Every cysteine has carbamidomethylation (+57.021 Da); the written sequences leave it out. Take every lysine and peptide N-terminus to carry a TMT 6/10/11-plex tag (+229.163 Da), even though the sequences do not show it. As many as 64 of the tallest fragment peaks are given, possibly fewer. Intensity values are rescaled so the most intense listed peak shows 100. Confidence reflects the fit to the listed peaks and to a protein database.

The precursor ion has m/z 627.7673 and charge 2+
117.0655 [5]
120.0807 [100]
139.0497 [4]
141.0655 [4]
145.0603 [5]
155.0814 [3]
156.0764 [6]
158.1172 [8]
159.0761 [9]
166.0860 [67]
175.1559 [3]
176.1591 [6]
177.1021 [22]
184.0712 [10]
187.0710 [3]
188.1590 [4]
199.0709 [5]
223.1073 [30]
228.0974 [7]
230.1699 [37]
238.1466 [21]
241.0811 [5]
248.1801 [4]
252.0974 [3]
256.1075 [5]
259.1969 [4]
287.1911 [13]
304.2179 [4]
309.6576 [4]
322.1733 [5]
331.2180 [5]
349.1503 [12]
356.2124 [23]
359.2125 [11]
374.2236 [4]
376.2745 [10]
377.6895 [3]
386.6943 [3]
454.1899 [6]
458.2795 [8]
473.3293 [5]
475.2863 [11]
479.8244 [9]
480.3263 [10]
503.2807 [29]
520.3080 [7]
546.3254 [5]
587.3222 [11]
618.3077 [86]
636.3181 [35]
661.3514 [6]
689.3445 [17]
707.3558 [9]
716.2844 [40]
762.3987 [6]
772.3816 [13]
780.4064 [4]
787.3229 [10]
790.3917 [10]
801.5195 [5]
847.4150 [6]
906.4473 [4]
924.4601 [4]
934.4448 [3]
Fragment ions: 166.09 y1 +F, 223.11 y2 +G, 287.19 b1 +G, 454.19 b2 +S[+79.9663], 716.28 b4 +FD, 787.32 b5 +A, 349.15 y4-H2O, 356.21 b2-H3PO4, 503.28 b3-H3PO4, 618.31 b4-H3PO4, 689.34 b5-H3PO4, 790.39 b6-H3PO4, 847.42 b7-H3PO4, 934.44 b8-H3PO4, 259.20 a1, 117.07 int GS-CO, 141.07 int TG-H2O, 145.06 int GS, 159.08 int TG, 187.07 int DA, 120.08 Imm-F, 230.17 tag ion
Proposed sequence: GS[+79.9663]FDATGSGF
Posterior probability: 0.99
Mods: phosphorylation on S2
Formula: C49[13C]4H77N11[15N]O21P
Calculated mass: 1253.5168 Da
Matched intensity: 62%
Species: Homo sapiens
Observed mass: 1253.520 Da
Peptide ends: one end was not made by the enzyme

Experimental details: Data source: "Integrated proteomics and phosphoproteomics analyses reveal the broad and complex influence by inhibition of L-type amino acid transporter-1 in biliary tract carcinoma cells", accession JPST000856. The origin of the sample is Homo sapiens. The sample: strain: KKU-213; material: biliary tract cancer cells; extract: IMAC phosphopeptide enrichment. The proteins were cleaved with trypsin. Measured on Q Exactive.